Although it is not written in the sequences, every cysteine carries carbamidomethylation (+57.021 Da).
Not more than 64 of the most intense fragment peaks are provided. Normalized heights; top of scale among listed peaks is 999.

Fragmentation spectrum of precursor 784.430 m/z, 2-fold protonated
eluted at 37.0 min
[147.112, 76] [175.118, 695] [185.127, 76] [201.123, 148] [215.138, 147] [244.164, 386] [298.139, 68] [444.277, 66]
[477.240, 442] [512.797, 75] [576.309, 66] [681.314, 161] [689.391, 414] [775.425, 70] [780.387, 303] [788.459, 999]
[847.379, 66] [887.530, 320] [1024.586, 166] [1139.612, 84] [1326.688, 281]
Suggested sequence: VSEIDHVVLVGGSTR
Certainty: 99%
Not ruled out: none in contention
Modified residues: none
Calculated mass: 1566.8366 Da
Explained intensity: 76%
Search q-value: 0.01
Neutral mass: 1566.845 Da
Cleavage: one end was not made by the enzyme
Order not fixed by the main ion series: V1-I4, G11-T14
Assignments:
mz,ion
175.118,y1
298.139,b3-H2O
477.240,y5
512.797,y10++
576.309,y6
681.314,b6
689.391,y7
775.425,prec-H2O++
780.387,b7
788.459,y8
887.530,y9
1024.586,y10
1139.612,y11

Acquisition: Protein cleavage by trypsin. MS/MS acquired on Q Exactive HF.